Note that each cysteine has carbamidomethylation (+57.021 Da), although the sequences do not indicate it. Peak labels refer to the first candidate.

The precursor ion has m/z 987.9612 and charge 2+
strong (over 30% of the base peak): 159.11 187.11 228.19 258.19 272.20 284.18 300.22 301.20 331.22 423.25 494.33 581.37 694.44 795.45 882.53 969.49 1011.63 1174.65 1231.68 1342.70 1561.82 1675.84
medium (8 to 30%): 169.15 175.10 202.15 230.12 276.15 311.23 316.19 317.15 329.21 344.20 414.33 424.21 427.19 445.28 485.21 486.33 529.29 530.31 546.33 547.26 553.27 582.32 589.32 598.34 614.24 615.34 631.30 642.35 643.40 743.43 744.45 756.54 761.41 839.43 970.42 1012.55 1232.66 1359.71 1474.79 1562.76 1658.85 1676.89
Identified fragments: 276.15 is y2 +EK | 423.25 is y3 +F | 494.33 is y4 +A | 581.37 is y5 +S | 694.44 is y6 +L | 795.45 is y7 +T | 882.53 is y8 +S | 1011.63 is y9 +E | 1174.65 is y10 +Y | 1231.68 is y11 +G | 1359.71 is y12 +Q | 1474.79 is y13 +D | 1561.82 is y14 +S | 1675.84 is y15 +N | 300.22 is b2 +LW | 414.33 is b3 +N | 744.45 is b6 +SDQ | 258.19 is y2-H2O | 1342.70 is y12-NH3 | 1658.85 is y15-NH3 | 598.34 is b5-H2O | 272.20 is a2 | 159.11 is imm. W | 582.32 is y5 iso1 | 1012.55 is y9 iso1 | 1232.66 is y11 iso1 | 1562.76 is y14 iso1 | 1676.89 is y15 iso1
Candidates, best first:
1. LWNSDQGYESTLSAFEK [0.99]
Chemical formula: C88H127N21O31 | Mass error: +3.6 ppm | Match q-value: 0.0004 | From protein: 9,11-endoperoxide prostaglandin H2 reductase (Q9GV41) | Observed mass: 1973.908 Da | Stretches of unproven order: L1-W2, E16-K17

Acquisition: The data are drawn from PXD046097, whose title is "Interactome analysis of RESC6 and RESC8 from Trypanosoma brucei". Source species: Trypanosoma brucei. Conditions of this sample: strain: procyclic form 29-13; material: mitochondrial extract; extract: streptavidin pulldown of biotinylated proteins; genotype: parental (no TurboID). Protease used: trypsin. Acquired on Orbitrap Fusion Lumos with HCD. Low-resolution MS/MS; allow 0.5 m/z on fragment masses.